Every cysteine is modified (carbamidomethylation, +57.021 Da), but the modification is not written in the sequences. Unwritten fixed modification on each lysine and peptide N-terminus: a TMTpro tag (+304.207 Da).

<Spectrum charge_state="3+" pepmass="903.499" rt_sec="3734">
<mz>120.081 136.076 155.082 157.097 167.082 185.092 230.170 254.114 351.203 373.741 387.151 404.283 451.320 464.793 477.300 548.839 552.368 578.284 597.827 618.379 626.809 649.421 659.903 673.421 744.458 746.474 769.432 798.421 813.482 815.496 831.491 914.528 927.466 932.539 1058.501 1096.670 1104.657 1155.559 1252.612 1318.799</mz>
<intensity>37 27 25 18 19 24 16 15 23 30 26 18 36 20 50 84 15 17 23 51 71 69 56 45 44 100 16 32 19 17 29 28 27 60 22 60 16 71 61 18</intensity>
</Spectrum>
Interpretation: TAPVASTPSSTPIPALS[Phospho]PPTK
Est. probability: 99%
Elemental formula: C106[13C]14H201N24[15N]4O39P; Calculated monoisotopic mass: 2707.4694 Da; Cleavages seen: 10 of 20; Organism: Homo sapiens
Explained peaks:
* 746.474 = y4
* 548.839 = y8-H3PO4 2+
* 649.421 = y3
* 1096.670 = y8-H3PO4
* 932.539 = b7
* 477.300 = b2
* 673.421 = b4
* 744.458 = b5
* 451.320 = y1
* 373.741 = y4 2+
* 831.491 = b6
* 914.528 = b7-H2O
* 185.092 = internal PS
* 597.827 = y8 2+
* 464.793 = y6-H3PO4 2+
* 167.082 = internal PS-H2O
* 813.482 = b6-H2O
* 157.097 = internal PS-CO
* 815.496 = y5-H3PO4
* 552.368 = y2

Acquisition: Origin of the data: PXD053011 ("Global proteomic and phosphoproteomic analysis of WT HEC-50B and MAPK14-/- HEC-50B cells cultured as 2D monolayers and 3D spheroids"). The sample is from Homo sapiens. The sample: strain: HEC-50B; material: cells; time: 12 days culture; extract: phosphopeptides (Fe-NTA enrichment); mixed conditions: wild type and MAPK14 knockout, 2D monolayer and 3D spheroid; fraction: 3. Protein cleavage by trypsin. MS instrument: Orbitrap Exploris 480 | fragmentation: HCD.